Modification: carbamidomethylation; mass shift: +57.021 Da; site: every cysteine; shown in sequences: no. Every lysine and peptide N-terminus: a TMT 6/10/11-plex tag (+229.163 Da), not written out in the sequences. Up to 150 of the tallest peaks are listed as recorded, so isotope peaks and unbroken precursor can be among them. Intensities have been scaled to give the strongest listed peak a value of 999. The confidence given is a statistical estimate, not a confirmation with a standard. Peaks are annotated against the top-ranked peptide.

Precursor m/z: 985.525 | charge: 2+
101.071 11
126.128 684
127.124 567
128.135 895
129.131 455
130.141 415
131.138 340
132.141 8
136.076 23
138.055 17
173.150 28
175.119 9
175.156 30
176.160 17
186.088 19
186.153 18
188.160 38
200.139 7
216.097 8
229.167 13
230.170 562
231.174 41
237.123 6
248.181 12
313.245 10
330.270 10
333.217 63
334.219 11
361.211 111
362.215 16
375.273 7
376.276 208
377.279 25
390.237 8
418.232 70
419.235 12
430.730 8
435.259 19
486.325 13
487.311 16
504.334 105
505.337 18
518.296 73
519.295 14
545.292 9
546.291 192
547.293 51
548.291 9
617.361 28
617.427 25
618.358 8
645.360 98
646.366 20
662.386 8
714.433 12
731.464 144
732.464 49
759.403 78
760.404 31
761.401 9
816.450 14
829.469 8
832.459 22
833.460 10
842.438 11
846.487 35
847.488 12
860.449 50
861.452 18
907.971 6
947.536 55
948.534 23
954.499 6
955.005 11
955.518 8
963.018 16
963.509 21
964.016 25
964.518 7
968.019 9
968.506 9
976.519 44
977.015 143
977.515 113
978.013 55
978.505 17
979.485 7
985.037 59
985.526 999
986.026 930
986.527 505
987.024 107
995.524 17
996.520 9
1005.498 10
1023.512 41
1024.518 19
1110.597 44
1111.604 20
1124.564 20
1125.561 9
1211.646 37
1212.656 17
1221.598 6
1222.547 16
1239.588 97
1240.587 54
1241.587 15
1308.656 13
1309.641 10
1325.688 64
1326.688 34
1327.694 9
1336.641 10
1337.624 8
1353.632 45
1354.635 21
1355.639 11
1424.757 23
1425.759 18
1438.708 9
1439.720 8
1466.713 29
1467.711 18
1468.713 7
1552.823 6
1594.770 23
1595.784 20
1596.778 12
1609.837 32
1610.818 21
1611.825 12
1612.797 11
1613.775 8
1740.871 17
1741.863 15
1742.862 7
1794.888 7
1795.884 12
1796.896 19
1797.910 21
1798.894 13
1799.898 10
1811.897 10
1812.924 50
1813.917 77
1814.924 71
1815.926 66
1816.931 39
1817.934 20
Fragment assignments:
376.276,y1
504.334,y2
731.464,y4
846.487,y5
947.536,y6
1110.597,y7
1211.646,y8
1325.688,y9
1424.757,y10
1552.823,y11
1609.837,y12
361.211,b1
418.232,b2
546.291,b3
645.360,b4
759.403,b5
860.449,b6
1023.512,b7
1124.564,b8
1239.588,b9
1353.632,b10
1466.713,b11
1594.770,b12
486.325,y2-H2O
487.311,y2-NH3
714.433,y4-NH3
829.469,y5-NH3
1308.656,y9-NH3
842.438,b6-H2O
1005.498,b7-H2O
333.217,a1
390.237,a2
518.296,a3
617.361,a4
832.459,a6
995.524,a7
976.519,p-H2O++
977.015,p-NH3++
985.526,p++
186.088,internal GQ
216.097,internal NT
101.071,imm. Q
136.076,imm. Y
230.170,cleaved tag
126.128,tag reporter
127.124,tag reporter
128.135,tag reporter
129.131,tag reporter
130.141,tag reporter
131.138,tag reporter
132.141,tag reporter M+1
231.174,cleaved tag M+1
334.219,a1 M+1
362.215,b1 M+1
377.279,y1 M+1
419.235,b2 M+1
505.337,y2 M+1
519.295,a3 M+1
547.293,b3 M+1
618.358,a4 M+1
646.366,b4 M+1
732.464,y4 M+1
760.404,b5 M+1
761.401,b5 M+2
833.460,a6 M+1
847.488,y5 M+1
861.452,b6 M+1
948.534,y6 M+1
977.515,p-NH3++ M+1
978.013,p-NH3++ M+2
986.026,p++ M+1
986.527,p++ M+2
987.024,p++ M+3
996.520,a7 M+1
1024.518,b7 M+1
1111.604,y7 M+1
1125.561,b8 M+1
1212.656,y8 M+1
1240.587,b9 M+1
1241.587,b9 M+2
1326.688,y9 M+1
1327.694,y9 M+2
1354.635,b10 M+1
1355.639,b10 M+2
1425.759,y10 M+1
1467.711,b11 M+1
1468.713,b11 M+2
1595.784,b12 M+1
1596.778,b12 M+2
Sequence: MGQVNTYTDNLQK (0.99)
Molecular formula: C79[13C]8H142N20[15N]2O27S | Calculated mass: 1969.0345 Da | Intensity explained: 90% | Backbone bonds with an ion: 12 of 12 | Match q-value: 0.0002 | Source protein: Apolipoprotein A-IV (APOA4, A0A8P0SHW2) | Residues: 66-78 | Taxon: Canis lupus | Precursor neutral mass: 1969.035 Da

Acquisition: The sample originates from Canis lupus. Conditions of this sample: material: serum. Digestion of the proteins employed trypsin. These spectra were measured on Q Exactive.